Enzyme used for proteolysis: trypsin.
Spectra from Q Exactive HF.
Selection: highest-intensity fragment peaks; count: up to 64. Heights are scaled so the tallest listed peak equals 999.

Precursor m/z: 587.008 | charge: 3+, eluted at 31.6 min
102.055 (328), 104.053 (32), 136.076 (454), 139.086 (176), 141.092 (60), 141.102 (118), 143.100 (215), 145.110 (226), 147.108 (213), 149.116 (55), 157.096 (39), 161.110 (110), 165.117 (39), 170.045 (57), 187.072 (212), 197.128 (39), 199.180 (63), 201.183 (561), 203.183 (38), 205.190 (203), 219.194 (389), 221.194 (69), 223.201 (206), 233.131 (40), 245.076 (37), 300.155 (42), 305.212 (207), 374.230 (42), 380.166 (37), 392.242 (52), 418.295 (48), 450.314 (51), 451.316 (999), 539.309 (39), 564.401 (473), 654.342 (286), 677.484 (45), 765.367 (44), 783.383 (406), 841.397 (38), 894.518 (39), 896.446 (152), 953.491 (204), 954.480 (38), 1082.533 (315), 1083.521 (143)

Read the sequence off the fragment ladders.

The precursor ion at m/z 587.008 carries charge 3+, so its neutral mass is 1758.002 Da.

y series, C-terminal residue first, counted from water plus a proton (19.018):
y1 451.316: +432.298 = K(+304.21)
y2 564.401: +113.085 = L/I
y3 677.484: +113.083 = L/I
Last y ion to MH+: 1081.53 = a gap that this step does not resolve

Take a proton (1.007) as the start and read the b series from the N-terminus:
b1 392.242: +391.235 = S with the terminal +304.21
b2 539.309: +147.067 = F
b3 654.342: +115.033 = D
b4 783.383: +129.041 = E
b6 953.491: +170.108 = a gap (could be A + V, or G + L/I, in either order)
b7 1082.533: +129.042 = E
Last b ion to whole peptide (MH+, less water): 658.47 = a gap that this step does not resolve

These steps get as far as [+304.2054]-SFDE[170.108]ELLK[+304.2054], leaving the gaps open. Mass does not tell L from I, so L stands for either.

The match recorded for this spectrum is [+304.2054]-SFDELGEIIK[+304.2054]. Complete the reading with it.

LG weighs 170.106, for the gap of 170.108.
The whole peptide comes to 1758.002 Da, against 1758.002 measured.

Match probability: 99%
Peak identities: y1 at 451.316; y2 at 564.401; y3 at 677.484; b1 at 392.242; b2 at 539.309; b3 at 654.342; b4 at 783.383; b6 at 953.491; b7 at 1082.533; b4-H2O at 765.367; int(ELG) at 300.155; E immonium at 102.055; cleaved tag at 305.212